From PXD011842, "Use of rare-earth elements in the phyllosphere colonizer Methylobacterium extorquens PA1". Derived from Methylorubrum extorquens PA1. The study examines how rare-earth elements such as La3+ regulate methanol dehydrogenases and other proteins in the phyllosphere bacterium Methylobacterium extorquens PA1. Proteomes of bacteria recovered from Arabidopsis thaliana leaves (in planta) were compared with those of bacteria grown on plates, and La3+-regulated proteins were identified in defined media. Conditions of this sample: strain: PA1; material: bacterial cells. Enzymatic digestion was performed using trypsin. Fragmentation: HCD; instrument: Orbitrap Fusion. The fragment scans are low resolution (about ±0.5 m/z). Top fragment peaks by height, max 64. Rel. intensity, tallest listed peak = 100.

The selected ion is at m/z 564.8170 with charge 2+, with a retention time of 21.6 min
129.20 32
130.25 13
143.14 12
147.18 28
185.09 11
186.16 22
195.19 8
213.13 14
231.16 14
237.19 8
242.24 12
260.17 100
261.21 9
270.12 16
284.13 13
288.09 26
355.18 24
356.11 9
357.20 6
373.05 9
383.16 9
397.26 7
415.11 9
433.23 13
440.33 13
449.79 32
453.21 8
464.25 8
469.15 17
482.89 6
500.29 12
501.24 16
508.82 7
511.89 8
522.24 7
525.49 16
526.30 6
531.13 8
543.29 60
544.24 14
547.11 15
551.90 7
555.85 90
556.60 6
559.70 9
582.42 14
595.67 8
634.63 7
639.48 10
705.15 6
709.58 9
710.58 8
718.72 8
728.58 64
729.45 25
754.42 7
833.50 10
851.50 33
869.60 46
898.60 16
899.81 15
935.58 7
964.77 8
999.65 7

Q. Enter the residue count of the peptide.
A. Residue count: 11.

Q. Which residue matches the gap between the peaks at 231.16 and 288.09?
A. The distance between the peaks is 56.93, which fits the residue mass of glycine (G), 57.02.

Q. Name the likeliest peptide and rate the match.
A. ETGIGKPADLK
Confidence: 99%
Also possible: none in contention

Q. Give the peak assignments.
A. 147.18 (y1+) | 543.29 (y5+) | 728.58 (y7+) | 898.60 (y9+) | 449.79 (y9++) | 999.65 (y10+) | 500.29 (y10++) | 231.16 (b2+) | 288.09 (b3+) | 754.42 (b8+) | 869.60 (b9+) | 129.20 (y1-H2O+) | 242.24 (y2-H2O+) | 213.13 (b2-H2O+) | 270.12 (b3-H2O+) | 383.16 (b4-H2O+) | 440.33 (b5-H2O+) | 851.50 (b9-H2O+) | 260.17 (y2+ or a3+) | 555.85 (precursor-H2O++) | 544.24 (y5+ M+1) | 729.45 (y7+ M+1)

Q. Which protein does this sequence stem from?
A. Putative aliphatic sulfonates-binding protein (KEC54_01430, A0AAX3WFX3), residues 122 to 132.